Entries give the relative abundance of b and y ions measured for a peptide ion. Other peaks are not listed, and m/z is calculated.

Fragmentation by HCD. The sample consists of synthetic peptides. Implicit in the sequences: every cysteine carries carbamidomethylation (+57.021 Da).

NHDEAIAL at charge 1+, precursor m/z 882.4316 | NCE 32
252.11; 74 = b2
367.14; 35 = b3
496.18; 51 = b4
567.22; 100 = b5
680.30; 33 = b6
751.34; 12 = b7
768.39; 2 = y7

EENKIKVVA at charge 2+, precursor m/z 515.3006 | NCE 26
189.12; 100 = y2
259.09; 27 = b2
288.19; 11 = y3
373.14; 5 = b3
386.26; 41 = y7^2+
416.29; 23 = y4
421.24; 29 = b7^2+
450.78; 13 = y8^2+
470.78; 70 = b8^2+
501.23; 7 = b4
529.37; 29 = y5
614.31; 23 = b5
657.47; 11 = y6
742.41; 24 = b6
771.51; 28 = y7
841.48; 70 = b7
940.55; 4 = b8

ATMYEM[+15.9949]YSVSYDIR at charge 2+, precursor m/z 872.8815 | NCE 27
175.12; 22 = y1
288.20; 75 = y2
304.13; 14 = b3
403.23; 22 = y3
653.33; 89 = y5
752.39; 36 = y6
839.43; 100 = y7
1002.49; 74 = y8
1149.52; 62 = y9
1278.57; 47 = y10
1441.63; 39 = y11

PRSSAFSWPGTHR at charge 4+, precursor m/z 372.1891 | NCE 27
156.59; 1 = y2^2+
171.10; 1 = b3^2+
175.12; 11 = y1
189.77; 1 = y5^3+
207.12; 5 = y3^2+
214.62; 5 = b4^2+
235.63; 1 = y4^2+
250.13; 4 = b5^2+
254.16; 5 = b2
284.15; 63 = y5^2+
312.18; 6 = y2
323.67; 2 = b6^2+
329.83; 2 = y8^3+
341.19; 2 = b3
367.19; 2 = b7^2+
377.19; 6 = y6^2+
413.23; 11 = y3
420.71; 3 = y7^2+
428.23; 21 = b4
460.22; 1 = b8^2+
470.25; 38 = y4
494.24; 1 = y8^2+
499.26; 63 = b5
567.30; 100 = y5
646.33; 16 = b6
733.36; 15 = b7
753.38; 3 = y6
840.41; 3 = y7
919.44; 1 = b8

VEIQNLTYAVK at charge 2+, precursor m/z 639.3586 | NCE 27
147.11; 14 = y1
229.12; 100 = b2
246.18; 6 = y2
317.22; 9 = y3
342.20; 15 = b3
468.76; 8 = y8^2+
470.26; 5 = b4
480.28; 11 = y4
525.30; 46 = y9^2+
581.33; 25 = y5
584.30; 4 = b5
589.82; 4 = y10^2+
694.41; 15 = y6
697.39; 3 = b6
798.44; 1 = b7
808.46; 60 = y7
936.51; 59 = y8
961.50; 1 = b8
1032.54; 4 = b9
1049.60; 59 = y9
1131.60; 1 = b10
1178.64; 8 = y10

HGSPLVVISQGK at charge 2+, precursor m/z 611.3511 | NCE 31
147.11; 27 = y1
195.09; 100 = b2
204.13; 34 = y2
282.12; 77 = b3
332.19; 9 = y3
345.70; 9 = b7^2+
402.24; 5 = b8^2+
419.22; 48 = y4
470.79; 5 = y9^2+
492.26; 10 = b5
532.31; 43 = y5
591.32; 22 = b6
631.38; 25 = y6
730.45; 12 = y7
803.48; 17 = b8
890.51; 8 = b9
940.58; 55 = y9
1018.57; 6 = b10
1027.61; 31 = y10
1075.59; 7 = b11
1084.64; 32 = y11